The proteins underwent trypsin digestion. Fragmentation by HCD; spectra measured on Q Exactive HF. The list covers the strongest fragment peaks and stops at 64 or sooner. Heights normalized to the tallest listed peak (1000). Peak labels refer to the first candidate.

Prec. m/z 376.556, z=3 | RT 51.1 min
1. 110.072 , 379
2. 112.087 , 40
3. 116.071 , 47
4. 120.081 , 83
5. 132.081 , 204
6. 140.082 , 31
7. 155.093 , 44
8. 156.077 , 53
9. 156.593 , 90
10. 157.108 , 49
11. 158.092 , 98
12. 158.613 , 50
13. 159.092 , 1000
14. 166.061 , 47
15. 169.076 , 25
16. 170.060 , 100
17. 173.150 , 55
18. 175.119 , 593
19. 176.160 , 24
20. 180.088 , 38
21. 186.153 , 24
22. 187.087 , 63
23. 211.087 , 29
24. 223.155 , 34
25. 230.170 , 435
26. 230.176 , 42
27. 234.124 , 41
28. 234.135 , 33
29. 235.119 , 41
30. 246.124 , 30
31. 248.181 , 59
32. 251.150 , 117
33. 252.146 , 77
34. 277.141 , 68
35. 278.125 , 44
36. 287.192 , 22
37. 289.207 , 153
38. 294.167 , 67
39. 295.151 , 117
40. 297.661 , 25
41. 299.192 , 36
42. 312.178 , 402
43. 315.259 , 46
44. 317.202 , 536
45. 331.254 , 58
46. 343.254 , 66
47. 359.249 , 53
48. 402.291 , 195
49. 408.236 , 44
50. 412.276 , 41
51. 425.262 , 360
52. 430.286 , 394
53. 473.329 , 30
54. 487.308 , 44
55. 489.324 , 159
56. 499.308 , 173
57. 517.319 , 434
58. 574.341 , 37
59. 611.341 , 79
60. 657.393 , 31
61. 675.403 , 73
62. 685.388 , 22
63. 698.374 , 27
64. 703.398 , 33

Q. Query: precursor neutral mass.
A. 1126.646 Da = 3 × (m/z − 1.00728).

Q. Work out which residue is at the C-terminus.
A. Arginine [R].

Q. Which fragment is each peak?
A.
m/z 110.072: Imm-H
m/z 112.087: Imm-R-17
m/z 156.593: y2(2+)
m/z 157.108: y1-18
m/z 158.092: y1-17
m/z 159.092: Imm-W
m/z 175.119: y1
m/z 223.155: LH-28 internal
m/z 230.170: cleaved tag
m/z 251.150: LH internal
m/z 289.207: a1
m/z 294.167: y2-18
m/z 295.151: y2-17
m/z 297.661: y4-17(2+)
m/z 312.178: y2
m/z 317.202: b1
m/z 402.291: a2
m/z 408.236: y3-17
m/z 412.276: b2-18
m/z 425.262: y3
m/z 430.286: b2
m/z 489.324: a3
m/z 499.308: b3-18
m/z 517.319: b3
m/z 611.341: y4
m/z 675.403: a4
m/z 685.388: b4-18
m/z 698.374: y5
m/z 703.398: b4

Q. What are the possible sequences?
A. [TMT6plex]-SLSWLHR - firm

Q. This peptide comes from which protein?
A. Gem-associated protein 4 (GEMIN4, P57678), residues 755 to 761.